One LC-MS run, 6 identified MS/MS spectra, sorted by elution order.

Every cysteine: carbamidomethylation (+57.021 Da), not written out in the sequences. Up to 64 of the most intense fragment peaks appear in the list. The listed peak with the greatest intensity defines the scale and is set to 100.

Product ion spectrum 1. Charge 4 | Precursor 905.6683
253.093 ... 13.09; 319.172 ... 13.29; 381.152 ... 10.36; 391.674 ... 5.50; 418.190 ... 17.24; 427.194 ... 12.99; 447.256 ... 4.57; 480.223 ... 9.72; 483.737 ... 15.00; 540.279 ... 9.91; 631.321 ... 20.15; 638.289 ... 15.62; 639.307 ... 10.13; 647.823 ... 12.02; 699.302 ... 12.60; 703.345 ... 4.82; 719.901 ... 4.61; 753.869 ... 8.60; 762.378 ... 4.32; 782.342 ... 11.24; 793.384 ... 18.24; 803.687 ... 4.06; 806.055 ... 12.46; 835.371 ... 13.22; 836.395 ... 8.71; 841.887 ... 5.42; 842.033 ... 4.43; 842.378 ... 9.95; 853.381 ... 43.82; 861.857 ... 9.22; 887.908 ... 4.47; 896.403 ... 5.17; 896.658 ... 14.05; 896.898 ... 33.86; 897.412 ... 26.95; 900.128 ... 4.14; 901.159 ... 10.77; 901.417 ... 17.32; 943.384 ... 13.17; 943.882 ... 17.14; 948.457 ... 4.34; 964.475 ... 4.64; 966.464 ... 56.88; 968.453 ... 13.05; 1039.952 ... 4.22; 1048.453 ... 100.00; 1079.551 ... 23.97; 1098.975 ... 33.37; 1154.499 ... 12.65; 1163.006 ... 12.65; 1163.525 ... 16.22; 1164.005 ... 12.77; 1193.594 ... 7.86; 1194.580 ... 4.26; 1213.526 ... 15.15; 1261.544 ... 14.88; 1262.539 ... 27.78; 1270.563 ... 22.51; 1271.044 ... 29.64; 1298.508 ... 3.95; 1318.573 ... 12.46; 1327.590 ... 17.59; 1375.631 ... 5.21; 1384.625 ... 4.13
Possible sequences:
1. DHQVSNTALLNTQTPIYGTEHNSENTDFGDSGR with an M+1 precursor (prob. 90%)
Monoisotopic mass: 3617.6255 Da; Neutral mass: 3618.644 Da (M+1 peak)
Marked peaks:
253.093 ... 13.09 b2; 319.172 ... 13.29 y3; 381.152 ... 10.36 b3; 391.674 ... 5.50 b7 2+; 418.190 ... 17.24 b8-H2O 2+; 427.194 ... 12.99 b8 2+; 447.256 ... 4.57 ?; 480.223 ... 9.72 b4; 483.737 ... 15.00 b9 2+; 540.279 ... 9.91 b10 2+; 631.321 ... 20.15 ?; 638.289 ... 15.62 y6; 639.307 ... 10.13 b12-NH3 2+; 647.823 ... 12.02 b12 2+; 699.302 ... 12.60 y19 3+; 703.345 ... 4.82 b13-NH3 2+; 719.901 ... 4.61 ?; 753.869 ... 8.60 b14-NH3 2+; 762.378 ... 4.32 b14 2+; 782.342 ... 11.24 b7; 793.384 ... 18.24 ?; 803.687 ... 4.06 ?; 806.055 ... 12.46 ?; 835.371 ... 13.22 b8-H2O; 836.395 ... 8.71 ?; 841.887 ... 5.42 ?; 842.033 ... 4.43 ?; 842.378 ... 9.95 ?; 853.381 ... 43.82 b8; 861.857 ... 9.22 y16 2+; 887.908 ... 4.47 ?; 896.403 ... 5.17 ?; 896.658 ... 14.05 ?; 896.898 ... 33.86 ?; 897.412 ... 26.95 ?; 900.128 ... 4.14 ?; 901.159 ... 10.77 prec-NH3 4+; 901.417 ... 17.32 prec-NH3 4+ M+1; 943.384 ... 13.17 y17 2+; 943.882 ... 17.14 y17 2+ M+1; 948.457 ... 4.34 b9-H2O; 964.475 ... 4.64 ?; 966.464 ... 56.88 b9; 968.453 ... 13.05 ?; 1039.952 ... 4.22 ?; 1048.453 ... 100.00 y19 2+; 1079.551 ... 23.97 b10; 1098.975 ... 33.37 y20 2+; 1154.499 ... 12.65 y21-NH3 2+; 1163.006 ... 12.65 y21 2+; 1163.525 ... 16.22 ?; 1164.005 ... 12.77 ?; 1193.594 ... 7.86 b11; 1194.580 ... 4.26 ?; 1213.526 ... 15.15 y22 2+; 1261.544 ... 14.88 y23-H2O 2+; 1262.539 ... 27.78 ?; 1270.563 ... 22.51 y23 2+; 1271.044 ... 29.64 ?; 1298.508 ... 3.95 ?; 1318.573 ... 12.46 y24-NH3 2+; 1327.590 ... 17.59 ?; 1375.631 ... 5.21 ?; 1384.625 ... 4.13 ?

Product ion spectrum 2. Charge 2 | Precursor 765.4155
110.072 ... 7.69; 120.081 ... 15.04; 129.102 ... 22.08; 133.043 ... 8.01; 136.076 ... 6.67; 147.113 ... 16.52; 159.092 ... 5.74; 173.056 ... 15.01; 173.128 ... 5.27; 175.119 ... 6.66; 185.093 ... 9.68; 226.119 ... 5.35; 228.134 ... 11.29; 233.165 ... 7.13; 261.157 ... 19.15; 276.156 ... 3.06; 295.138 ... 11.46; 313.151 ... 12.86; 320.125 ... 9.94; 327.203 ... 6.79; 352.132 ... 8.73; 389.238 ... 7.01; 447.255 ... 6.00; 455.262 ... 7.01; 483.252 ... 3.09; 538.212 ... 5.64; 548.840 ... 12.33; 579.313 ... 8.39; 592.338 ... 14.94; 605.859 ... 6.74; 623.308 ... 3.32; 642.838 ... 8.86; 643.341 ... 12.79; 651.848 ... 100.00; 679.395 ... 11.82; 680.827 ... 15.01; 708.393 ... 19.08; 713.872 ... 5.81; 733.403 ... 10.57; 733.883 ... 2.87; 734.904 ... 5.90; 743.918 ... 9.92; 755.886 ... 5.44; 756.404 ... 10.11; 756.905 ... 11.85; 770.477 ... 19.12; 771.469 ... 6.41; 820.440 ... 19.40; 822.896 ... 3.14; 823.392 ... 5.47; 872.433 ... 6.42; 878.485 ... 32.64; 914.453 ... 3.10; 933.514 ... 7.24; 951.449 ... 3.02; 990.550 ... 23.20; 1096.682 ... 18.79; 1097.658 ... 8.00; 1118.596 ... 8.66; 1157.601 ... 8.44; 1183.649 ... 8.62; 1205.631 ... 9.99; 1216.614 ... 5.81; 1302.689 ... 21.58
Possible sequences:
1. [+43.0058]-ALPSQGLSSSAVLEK (prob. 99%)
Monoisotopic mass: 1528.8097 Da; Precursor mass error: +4.4 ppm; Neutral mass: 1528.816 Da
Marked peaks:
110.072 ... 7.69 ?; 120.081 ... 15.04 ?; 129.102 ... 22.08 y1-H2O; 133.043 ... 8.01 ?; 136.076 ... 6.67 ?; 147.113 ... 16.52 y1; 159.092 ... 5.74 ?; 173.056 ... 15.01 ?; 173.128 ... 5.27 ?; 175.119 ... 6.66 ?; 185.093 ... 9.68 int. PS; 226.119 ... 5.35 ?; 228.134 ... 11.29 b2; 233.165 ... 7.13 ?; 261.157 ... 19.15 ?; 276.156 ... 3.06 y2; 295.138 ... 11.46 int. PSQ-H2O; 313.151 ... 12.86 int. PSQ; 320.125 ... 9.94 ?; 327.203 ... 6.79 ?; 352.132 ... 8.73 ?; 389.238 ... 7.01 y3; 447.255 ... 6.00 ?; 455.262 ... 7.01 ?; 483.252 ... 3.09 int. PSQGL; 538.212 ... 5.64 ?; 548.840 ... 12.33 ?; 579.313 ... 8.39 ?; 592.338 ... 14.94 ?; 605.859 ... 6.74 ?; 623.308 ... 3.32 ?; 642.838 ... 8.86 y13-H2O 2+; 643.341 ... 12.79 y13-NH3 2+; 651.848 ... 100.00 y13 2+; 679.395 ... 11.82 ?; 680.827 ... 15.01 ?; 708.393 ... 19.08 y14 2+; 713.872 ... 5.81 ?; 733.403 ... 10.57 y7; 733.883 ... 2.87 ?; 734.904 ... 5.90 ?; 743.918 ... 9.92 ?; 755.886 ... 5.44 ?; 756.404 ... 10.11 prec-H2O 2+; 756.905 ... 11.85 prec-NH3 2+; 770.477 ... 19.12 ?; 771.469 ... 6.41 ?; 820.440 ... 19.40 y8; 822.896 ... 3.14 ?; 823.392 ... 5.47 ?; 872.433 ... 6.42 ?; 878.485 ... 32.64 ?; 914.453 ... 3.10 ?; 933.514 ... 7.24 y9; 951.449 ... 3.02 ?; 990.550 ... 23.20 y10; 1096.682 ... 18.79 ?; 1097.658 ... 8.00 ?; 1118.596 ... 8.66 y11; 1157.601 ... 8.44 ?; 1183.649 ... 8.62 ?; 1205.631 ... 9.99 y12; 1216.614 ... 5.81 ?; 1302.689 ... 21.58 y13

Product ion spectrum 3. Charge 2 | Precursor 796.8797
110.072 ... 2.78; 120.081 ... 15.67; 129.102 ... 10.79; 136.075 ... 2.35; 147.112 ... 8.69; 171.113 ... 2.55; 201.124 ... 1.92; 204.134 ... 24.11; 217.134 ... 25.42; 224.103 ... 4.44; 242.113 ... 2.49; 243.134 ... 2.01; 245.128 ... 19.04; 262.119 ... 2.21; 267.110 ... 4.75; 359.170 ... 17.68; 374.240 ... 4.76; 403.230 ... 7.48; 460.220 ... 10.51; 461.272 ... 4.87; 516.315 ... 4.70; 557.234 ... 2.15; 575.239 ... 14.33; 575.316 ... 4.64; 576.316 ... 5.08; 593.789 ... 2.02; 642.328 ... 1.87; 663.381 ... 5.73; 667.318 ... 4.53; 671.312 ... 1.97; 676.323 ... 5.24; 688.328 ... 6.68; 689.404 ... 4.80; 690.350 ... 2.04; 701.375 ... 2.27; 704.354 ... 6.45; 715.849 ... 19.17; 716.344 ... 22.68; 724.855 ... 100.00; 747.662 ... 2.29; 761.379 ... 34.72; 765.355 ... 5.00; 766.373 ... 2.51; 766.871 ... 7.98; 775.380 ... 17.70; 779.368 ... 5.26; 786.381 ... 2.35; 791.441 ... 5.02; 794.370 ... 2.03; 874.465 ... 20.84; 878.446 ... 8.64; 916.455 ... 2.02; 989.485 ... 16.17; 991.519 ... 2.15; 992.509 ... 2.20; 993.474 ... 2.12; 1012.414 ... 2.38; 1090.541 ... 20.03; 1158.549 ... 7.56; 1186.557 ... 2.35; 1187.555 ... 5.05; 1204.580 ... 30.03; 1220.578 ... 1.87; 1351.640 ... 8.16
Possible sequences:
1. [+43.0058]-TPFNTDLGENSGIGK (prob. 99%)
Monoisotopic mass: 1591.7478 Da; Precursor mass error: -1.9 ppm; Neutral mass: 1591.745 Da
Marked peaks:
110.072 ... 2.78 ?; 120.081 ... 15.67 immonium F; 129.102 ... 10.79 y1-H2O; 136.075 ... 2.35 ?; 147.112 ... 8.69 y1; 171.113 ... 2.55 int. LG; 201.124 ... 1.92 ?; 204.134 ... 24.11 y2; 217.134 ... 25.42 int. PF-CO; 224.103 ... 4.44 b2-H2O; 242.113 ... 2.49 b2; 243.134 ... 2.01 ?; 245.128 ... 19.04 int. PF; 262.119 ... 2.21 int. FN; 267.110 ... 4.75 ?; 359.170 ... 17.68 int. PFN; 374.240 ... 4.76 y4; 403.230 ... 7.48 ?; 460.220 ... 10.51 int. PFNT; 461.272 ... 4.87 y5; 516.315 ... 4.70 ?; 557.234 ... 2.15 ?; 575.239 ... 14.33 ?; 575.316 ... 4.64 y6; 576.316 ... 5.08 ?; 593.789 ... 2.02 y12-H2O 2+; 642.328 ... 1.87 ?; 663.381 ... 5.73 ?; 667.318 ... 4.53 y13-H2O 2+; 671.312 ... 1.97 ?; 676.323 ... 5.24 y13 2+; 688.328 ... 6.68 int. PFNTDL; 689.404 ... 4.80 ?; 690.350 ... 2.04 ?; 701.375 ... 2.27 ?; 704.354 ... 6.45 y7; 715.849 ... 19.17 y14-H2O 2+; 716.344 ... 22.68 y14-NH3 2+; 724.855 ... 100.00 y14 2+; 747.662 ... 2.29 ?; 761.379 ... 34.72 y8; 765.355 ... 5.00 ?; 766.373 ... 2.51 ?; 766.871 ... 7.98 ?; 775.380 ... 17.70 ?; 779.368 ... 5.26 ?; 786.381 ... 2.35 ?; 791.441 ... 5.02 ?; 794.370 ... 2.03 ?; 874.465 ... 20.84 y9; 878.446 ... 8.64 ?; 916.455 ... 2.02 ?; 989.485 ... 16.17 y10; 991.519 ... 2.15 ?; 992.509 ... 2.20 ?; 993.474 ... 2.12 ?; 1012.414 ... 2.38 ?; 1090.541 ... 20.03 y11; 1158.549 ... 7.56 ?; 1186.557 ... 2.35 y12-H2O; 1187.555 ... 5.05 y12-NH3; 1204.580 ... 30.03 y12; 1220.578 ... 1.87 ?; 1351.640 ... 8.16 y13

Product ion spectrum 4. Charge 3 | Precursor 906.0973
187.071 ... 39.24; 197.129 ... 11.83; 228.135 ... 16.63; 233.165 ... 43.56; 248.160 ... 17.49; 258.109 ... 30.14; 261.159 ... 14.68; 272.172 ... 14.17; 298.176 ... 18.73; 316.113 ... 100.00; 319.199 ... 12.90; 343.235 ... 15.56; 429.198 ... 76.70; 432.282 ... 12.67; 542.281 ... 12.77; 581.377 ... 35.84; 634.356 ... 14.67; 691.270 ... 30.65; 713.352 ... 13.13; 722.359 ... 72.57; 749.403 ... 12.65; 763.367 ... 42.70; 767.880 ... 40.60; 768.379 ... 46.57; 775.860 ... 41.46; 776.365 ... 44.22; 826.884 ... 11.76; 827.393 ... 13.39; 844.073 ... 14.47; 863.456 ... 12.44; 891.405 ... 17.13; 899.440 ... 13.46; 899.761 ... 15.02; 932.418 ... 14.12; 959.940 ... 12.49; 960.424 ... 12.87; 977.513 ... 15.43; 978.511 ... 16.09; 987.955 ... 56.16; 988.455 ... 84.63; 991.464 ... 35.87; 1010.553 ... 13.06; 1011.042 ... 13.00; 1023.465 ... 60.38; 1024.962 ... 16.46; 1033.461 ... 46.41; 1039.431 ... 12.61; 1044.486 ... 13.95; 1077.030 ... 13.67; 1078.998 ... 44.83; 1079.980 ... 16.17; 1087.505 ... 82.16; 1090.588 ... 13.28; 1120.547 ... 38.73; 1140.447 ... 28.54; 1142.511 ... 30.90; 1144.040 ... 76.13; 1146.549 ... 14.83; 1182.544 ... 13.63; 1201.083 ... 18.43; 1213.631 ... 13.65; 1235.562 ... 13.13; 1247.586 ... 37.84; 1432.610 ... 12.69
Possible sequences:
1. DAELIQAGHMDSRLDELCNDIATK with an M+1 precursor (prob. 90%)
Monoisotopic mass: 2714.2640 Da; Neutral mass: 2715.270 Da (M+1 peak)
Marked peaks:
187.071 ... 39.24 b2; 197.129 ... 11.83 ?; 228.135 ... 16.63 ?; 233.165 ... 43.56 ?; 248.160 ... 17.49 y2; 258.109 ... 30.14 ?; 261.159 ... 14.68 ?; 272.172 ... 14.17 ?; 298.176 ... 18.73 ?; 316.113 ... 100.00 b3; 319.199 ... 12.90 y3; 343.235 ... 15.56 ?; 429.198 ... 76.70 b4; 432.282 ... 12.67 y4; 542.281 ... 12.77 b5; 581.377 ... 35.84 ?; 634.356 ... 14.67 ?; 691.270 ... 30.65 ?; 713.352 ... 13.13 ?; 722.359 ... 72.57 ?; 749.403 ... 12.65 ?; 763.367 ... 42.70 ?; 767.880 ... 40.60 y13 2+; 768.379 ... 46.57 y13 2+ M+1; 775.860 ... 41.46 ?; 776.365 ... 44.22 ?; 826.884 ... 11.76 b15 2+; 827.393 ... 13.39 b15 2+ M+1; 844.073 ... 14.47 ?; 863.456 ... 12.44 ?; 891.405 ... 17.13 b16 2+; 899.440 ... 13.46 ?; 899.761 ... 15.02 prec-H2O 3+; 932.418 ... 14.12 ?; 959.940 ... 12.49 ?; 960.424 ... 12.87 ?; 977.513 ... 15.43 ?; 978.511 ... 16.09 ?; 987.955 ... 56.16 y17 2+; 988.455 ... 84.63 y17 2+ M+1; 991.464 ... 35.87 ?; 1010.553 ... 13.06 ?; 1011.042 ... 13.00 ?; 1023.465 ... 60.38 y18 2+; 1024.962 ... 16.46 ?; 1033.461 ... 46.41 ?; 1039.431 ... 12.61 ?; 1044.486 ... 13.95 ?; 1077.030 ... 13.67 ?; 1078.998 ... 44.83 y19-NH3 2+; 1079.980 ... 16.17 ?; 1087.505 ... 82.16 y19 2+; 1090.588 ... 13.28 ?; 1120.547 ... 38.73 ?; 1140.447 ... 28.54 ?; 1142.511 ... 30.90 b20 2+; 1144.040 ... 76.13 y20 2+; 1146.549 ... 14.83 ?; 1182.544 ... 13.63 ?; 1201.083 ... 18.43 ?; 1213.631 ... 13.65 ?; 1235.562 ... 13.13 ?; 1247.586 ... 37.84 ?; 1432.610 ... 12.69 ?

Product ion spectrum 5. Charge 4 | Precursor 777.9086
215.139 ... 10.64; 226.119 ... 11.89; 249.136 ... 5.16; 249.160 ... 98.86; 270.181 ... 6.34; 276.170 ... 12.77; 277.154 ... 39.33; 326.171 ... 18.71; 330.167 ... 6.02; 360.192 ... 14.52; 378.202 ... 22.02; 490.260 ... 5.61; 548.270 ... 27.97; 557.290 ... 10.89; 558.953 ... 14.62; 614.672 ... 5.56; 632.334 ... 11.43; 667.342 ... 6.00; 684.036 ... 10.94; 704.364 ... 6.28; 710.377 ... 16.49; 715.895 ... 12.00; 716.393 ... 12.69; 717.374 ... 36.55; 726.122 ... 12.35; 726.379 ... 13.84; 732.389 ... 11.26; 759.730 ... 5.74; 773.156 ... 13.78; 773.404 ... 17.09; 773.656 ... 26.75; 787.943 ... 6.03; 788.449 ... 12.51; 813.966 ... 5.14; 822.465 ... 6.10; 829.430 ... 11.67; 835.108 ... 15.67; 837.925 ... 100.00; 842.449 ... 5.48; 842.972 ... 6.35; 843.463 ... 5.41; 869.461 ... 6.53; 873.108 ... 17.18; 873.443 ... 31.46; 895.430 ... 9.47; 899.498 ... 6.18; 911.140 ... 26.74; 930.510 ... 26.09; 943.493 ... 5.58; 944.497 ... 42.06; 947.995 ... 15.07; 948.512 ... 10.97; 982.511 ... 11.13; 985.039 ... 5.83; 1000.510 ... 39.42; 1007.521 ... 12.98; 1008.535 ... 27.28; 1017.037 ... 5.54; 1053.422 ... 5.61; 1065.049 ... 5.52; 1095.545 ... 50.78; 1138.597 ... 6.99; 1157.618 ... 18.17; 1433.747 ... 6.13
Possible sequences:
1. YLTLDQVFKPLDPGSPQLPEHLESQQK with an M+1 precursor (prob. 90%)
Monoisotopic mass: 3106.5975 Da; Neutral mass: 3107.605 Da (M+1 peak)
Marked peaks:
215.139 ... 10.64 int. LT; 226.119 ... 11.89 int. PQ; 249.136 ... 5.16 ?; 249.160 ... 98.86 a2; 270.181 ... 6.34 ?; 276.170 ... 12.77 int. FK; 277.154 ... 39.33 b2; 326.171 ... 18.71 int. PLD; 330.167 ... 6.02 int. TLD; 360.192 ... 14.52 b3-H2O; 378.202 ... 22.02 b3; 490.260 ... 5.61 y4; 548.270 ... 27.97 y9 2+; 557.290 ... 10.89 ?; 558.953 ... 14.62 y15 3+; 614.672 ... 5.56 ?; 632.334 ... 11.43 ?; 667.342 ... 6.00 y18 3+; 684.036 ... 10.94 ?; 704.364 ... 6.28 ?; 710.377 ... 16.49 ?; 715.895 ... 12.00 ?; 716.393 ... 12.69 ?; 717.374 ... 36.55 b12 2+; 726.122 ... 12.35 ?; 726.379 ... 13.84 ?; 732.389 ... 11.26 y6; 759.730 ... 5.74 ?; 773.156 ... 13.78 prec-H2O 4+; 773.404 ... 17.09 prec-NH3 4+; 773.656 ... 26.75 prec-NH3 4+ M+1; 787.943 ... 6.03 ?; 788.449 ... 12.51 ?; 813.966 ... 5.14 ?; 822.465 ... 6.10 ?; 829.430 ... 11.67 b15-NH3 2+; 835.108 ... 15.67 ?; 837.925 ... 100.00 b15 2+; 842.449 ... 5.48 ?; 842.972 ... 6.35 ?; 843.463 ... 5.41 ?; 869.461 ... 6.53 y7; 873.108 ... 17.18 y23 3+; 873.443 ... 31.46 b23 3+; 895.430 ... 9.47 y16 2+; 899.498 ... 6.18 ?; 911.140 ... 26.74 ?; 930.510 ... 26.09 ?; 943.493 ... 5.58 ?; 944.497 ... 42.06 y25 3+; 947.995 ... 15.07 ?; 948.512 ... 10.97 ?; 982.511 ... 11.13 ?; 985.039 ... 5.83 ?; 1000.510 ... 39.42 y18 2+; 1007.521 ... 12.98 ?; 1008.535 ... 27.28 ?; 1017.037 ... 5.54 ?; 1053.422 ... 5.61 ?; 1065.049 ... 5.52 ?; 1095.545 ... 50.78 y9; 1138.597 ... 6.99 ?; 1157.618 ... 18.17 ?; 1433.747 ... 6.13 b12

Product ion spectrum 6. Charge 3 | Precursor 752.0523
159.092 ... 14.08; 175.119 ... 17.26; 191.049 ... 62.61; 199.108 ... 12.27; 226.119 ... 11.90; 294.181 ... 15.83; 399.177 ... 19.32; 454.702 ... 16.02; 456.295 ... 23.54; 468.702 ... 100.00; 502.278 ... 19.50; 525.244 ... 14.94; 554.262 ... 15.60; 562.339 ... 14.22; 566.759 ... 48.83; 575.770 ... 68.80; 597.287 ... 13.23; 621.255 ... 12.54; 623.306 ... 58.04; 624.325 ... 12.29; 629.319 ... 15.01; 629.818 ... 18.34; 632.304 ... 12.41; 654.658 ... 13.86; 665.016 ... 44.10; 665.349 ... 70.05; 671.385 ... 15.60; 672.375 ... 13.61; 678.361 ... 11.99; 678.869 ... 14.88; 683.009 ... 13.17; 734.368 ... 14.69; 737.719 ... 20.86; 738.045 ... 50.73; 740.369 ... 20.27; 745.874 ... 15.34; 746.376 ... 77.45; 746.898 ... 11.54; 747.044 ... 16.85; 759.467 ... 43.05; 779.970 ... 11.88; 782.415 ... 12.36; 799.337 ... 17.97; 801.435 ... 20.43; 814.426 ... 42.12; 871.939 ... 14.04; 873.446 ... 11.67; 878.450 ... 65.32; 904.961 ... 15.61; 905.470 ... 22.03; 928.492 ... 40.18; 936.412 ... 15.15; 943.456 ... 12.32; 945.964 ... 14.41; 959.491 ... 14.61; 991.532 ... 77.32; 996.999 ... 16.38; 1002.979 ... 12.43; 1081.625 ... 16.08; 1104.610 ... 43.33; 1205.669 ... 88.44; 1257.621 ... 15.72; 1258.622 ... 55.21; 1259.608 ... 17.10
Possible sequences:
1. [+43.0058]-FAHIDGDHLTLLNVYHAFK (prob. 99%)
Monoisotopic mass: 2253.1331 Da; Precursor mass error: +0.9 ppm; Neutral mass: 2253.135 Da
Marked peaks:
159.092 ... 14.08 ?; 175.119 ... 17.26 ?; 191.049 ... 62.61 ?; 199.108 ... 12.27 ?; 226.119 ... 11.90 ?; 294.181 ... 15.83 y2; 399.177 ... 19.32 b3; 454.702 ... 16.02 ?; 456.295 ... 23.54 ?; 468.702 ... 100.00 b8 2+; 502.278 ... 19.50 y4; 525.244 ... 14.94 b9 2+; 554.262 ... 15.60 ?; 562.339 ... 14.22 ?; 566.759 ... 48.83 b10-H2O 2+; 575.770 ... 68.80 b10 2+; 597.287 ... 13.23 ?; 621.255 ... 12.54 ?; 623.306 ... 58.04 b11-H2O 2+; 624.325 ... 12.29 ?; 629.319 ... 15.01 ?; 629.818 ... 18.34 ?; 632.304 ... 12.41 b11 2+; 654.658 ... 13.86 ?; 665.016 ... 44.10 y17 3+; 665.349 ... 70.05 y5; 671.385 ... 15.60 ?; 672.375 ... 13.61 ?; 678.361 ... 11.99 ?; 678.869 ... 14.88 ?; 683.009 ... 13.17 ?; 734.368 ... 14.69 ?; 737.719 ... 20.86 ?; 738.045 ... 50.73 ?; 740.369 ... 20.27 ?; 745.874 ... 15.34 b13 2+; 746.376 ... 77.45 prec-NH3 3+; 746.898 ... 11.54 ?; 747.044 ... 16.85 ?; 759.467 ... 43.05 ?; 779.970 ... 11.88 ?; 782.415 ... 12.36 ?; 799.337 ... 17.97 b7; 801.435 ... 20.43 ?; 814.426 ... 42.12 y14 2+; 871.939 ... 14.04 y15 2+; 873.446 ... 11.67 ?; 878.450 ... 65.32 y7; 904.961 ... 15.61 ?; 905.470 ... 22.03 ?; 928.492 ... 40.18 y16 2+; 936.412 ... 15.15 b8; 943.456 ... 12.32 ?; 945.964 ... 14.41 ?; 959.491 ... 14.61 ?; 991.532 ... 77.32 y8; 996.999 ... 16.38 ?; 1002.979 ... 12.43 ?; 1081.625 ... 16.08 ?; 1104.610 ... 43.33 y9; 1205.669 ... 88.44 y10; 1257.621 ... 15.72 ?; 1258.622 ... 55.21 ?; 1259.608 ... 17.10 ?

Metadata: Origin (species): Homo sapiens. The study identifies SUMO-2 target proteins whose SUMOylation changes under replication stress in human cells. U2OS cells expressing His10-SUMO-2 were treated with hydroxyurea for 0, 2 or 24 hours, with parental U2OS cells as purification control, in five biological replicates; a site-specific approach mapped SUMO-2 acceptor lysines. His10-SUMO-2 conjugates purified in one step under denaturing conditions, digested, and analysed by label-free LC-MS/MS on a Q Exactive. Conditions of this sample: strain: U2OS; treatment: hydroxyurea; time: 24 h; extract: His10-SUMO-2 conjugate purification (denaturing). The protein sample was treated with trypsin for digestion. Ions fragmented via HCD.